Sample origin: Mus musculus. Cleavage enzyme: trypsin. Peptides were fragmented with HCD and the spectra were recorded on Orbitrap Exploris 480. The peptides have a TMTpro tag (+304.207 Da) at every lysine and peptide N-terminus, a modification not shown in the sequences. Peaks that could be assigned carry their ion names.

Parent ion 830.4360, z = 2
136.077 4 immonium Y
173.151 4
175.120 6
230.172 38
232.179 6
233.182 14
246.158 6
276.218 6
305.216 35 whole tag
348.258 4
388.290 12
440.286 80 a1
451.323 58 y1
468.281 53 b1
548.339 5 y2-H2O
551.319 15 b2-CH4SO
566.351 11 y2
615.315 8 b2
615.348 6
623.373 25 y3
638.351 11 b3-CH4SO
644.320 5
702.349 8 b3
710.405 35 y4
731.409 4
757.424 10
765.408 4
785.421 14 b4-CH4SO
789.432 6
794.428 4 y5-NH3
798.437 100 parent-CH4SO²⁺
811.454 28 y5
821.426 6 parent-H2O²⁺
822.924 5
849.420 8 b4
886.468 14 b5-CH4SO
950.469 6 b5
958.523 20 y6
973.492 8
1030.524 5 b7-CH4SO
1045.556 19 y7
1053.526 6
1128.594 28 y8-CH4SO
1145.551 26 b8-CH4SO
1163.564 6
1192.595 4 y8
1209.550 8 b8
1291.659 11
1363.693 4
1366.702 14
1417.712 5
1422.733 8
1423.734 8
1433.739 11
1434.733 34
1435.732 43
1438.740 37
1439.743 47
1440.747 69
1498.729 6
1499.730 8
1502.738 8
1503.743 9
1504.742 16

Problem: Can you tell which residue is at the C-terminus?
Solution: That is lysine (K).

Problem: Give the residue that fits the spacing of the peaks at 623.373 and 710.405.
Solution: A residue mass of 87.032, that of serine (S), matches the observed gap of 87.032.

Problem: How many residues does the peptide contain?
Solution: 9 amino acid residues.

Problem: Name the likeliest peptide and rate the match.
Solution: YM(+15.99)SFTSGDK
How sure: confident